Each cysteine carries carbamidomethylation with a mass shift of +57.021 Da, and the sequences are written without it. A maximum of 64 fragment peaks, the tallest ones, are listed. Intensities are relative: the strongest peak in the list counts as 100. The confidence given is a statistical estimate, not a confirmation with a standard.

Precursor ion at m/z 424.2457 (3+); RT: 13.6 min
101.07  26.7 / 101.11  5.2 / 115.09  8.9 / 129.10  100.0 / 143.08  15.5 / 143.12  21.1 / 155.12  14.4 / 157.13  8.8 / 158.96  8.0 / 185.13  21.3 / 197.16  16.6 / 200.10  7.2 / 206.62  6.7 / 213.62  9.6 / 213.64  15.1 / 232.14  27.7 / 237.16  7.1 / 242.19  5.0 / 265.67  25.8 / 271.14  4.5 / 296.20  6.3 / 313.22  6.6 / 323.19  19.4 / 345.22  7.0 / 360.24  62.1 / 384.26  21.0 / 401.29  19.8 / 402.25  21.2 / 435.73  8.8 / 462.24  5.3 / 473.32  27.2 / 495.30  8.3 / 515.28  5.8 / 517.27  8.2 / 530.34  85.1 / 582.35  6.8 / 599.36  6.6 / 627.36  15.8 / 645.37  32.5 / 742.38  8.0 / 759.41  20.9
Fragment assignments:
m/z 360.24: y3
m/z 473.32: y4
m/z 237.16: y4++
m/z 530.34: y5
m/z 265.67: y5++
m/z 645.37: y6
m/z 323.19: y6++
m/z 759.41: y7
m/z 515.28: y10++
m/z 242.19: b2
m/z 313.22: b3
m/z 384.26: b4
m/z 129.10: y1-H2O
m/z 742.38: y7-NH3
m/z 435.73: y8-NH3++
m/z 296.20: b3-NH3
m/z 495.30: b5-NH3
m/z 101.11: a1
m/z 115.09: internal AA-CO
m/z 143.08: internal AA
m/z 157.13: internal LA-CO
m/z 185.13: internal LA
m/z 200.10: internal AQ
m/z 271.14: internal AAQ
m/z 101.07: Q immonium
Match: KLAAQNN[+0.9840]GIGRK [0.99]
Modified residues: deamidation on N7
Molecular formula: C53H95N19O17
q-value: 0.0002

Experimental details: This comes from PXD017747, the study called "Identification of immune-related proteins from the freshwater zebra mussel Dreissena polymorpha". The material is from Dreissena polymorpha. The proteins had been digested by trypsin. Recorded on Q Exactive HF.